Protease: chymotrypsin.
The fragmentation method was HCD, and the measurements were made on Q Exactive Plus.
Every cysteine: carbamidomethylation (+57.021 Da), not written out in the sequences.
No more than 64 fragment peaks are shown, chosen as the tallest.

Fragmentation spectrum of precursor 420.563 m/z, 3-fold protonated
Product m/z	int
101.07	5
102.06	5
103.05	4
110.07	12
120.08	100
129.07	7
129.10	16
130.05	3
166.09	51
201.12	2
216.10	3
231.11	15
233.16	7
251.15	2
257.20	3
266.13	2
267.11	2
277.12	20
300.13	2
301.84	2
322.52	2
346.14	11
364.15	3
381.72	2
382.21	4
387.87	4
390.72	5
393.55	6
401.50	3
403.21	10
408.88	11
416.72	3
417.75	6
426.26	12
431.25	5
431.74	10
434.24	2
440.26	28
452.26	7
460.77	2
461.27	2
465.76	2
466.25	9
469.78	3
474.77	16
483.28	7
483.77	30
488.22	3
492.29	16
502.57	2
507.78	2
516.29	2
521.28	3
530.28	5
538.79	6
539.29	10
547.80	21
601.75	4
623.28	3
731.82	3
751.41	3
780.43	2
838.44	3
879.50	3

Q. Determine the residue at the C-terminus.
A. Phenylalanine, symbol F.

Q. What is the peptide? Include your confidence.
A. KKKHEEVSQF (very high)

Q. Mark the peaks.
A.
| m/z | ion |
|---|---|
| 166.09 | y1 |
| 257.20 | b2 |
| 129.10 | b2²⁺ |
| 780.43 | b6 |
| 390.72 | b6²⁺ |
| 879.50 | b7 |
| 440.26 | b7²⁺ |
| 483.77 | b8²⁺ |
| 547.80 | b9²⁺ |
| 277.12 | y2-NH3 |
| 364.15 | y3-NH3 |
| 381.72 | b6-H2O²⁺ |
| 382.21 | b6-NH3²⁺ |
| 431.25 | b7-H2O²⁺ |
| 431.74 | b7-NH3²⁺ |
| 474.77 | b8-H2O²⁺ |
| 538.79 | b9-H2O²⁺ |
| 539.29 | b9-NH3²⁺ |
| 216.10 | int SQ |
| 267.11 | int HE |
| 101.07 | Imm-Q |
| 102.06 | Imm-E |
| 110.07 | Imm-H |
| 120.08 | Imm-F |

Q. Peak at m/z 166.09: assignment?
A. At m/z 166.09 the ion is y1, which denotes the last residue (F), charge 1+.

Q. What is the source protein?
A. Ermin (ERMN, Q8TAM6), residues 207 to 216.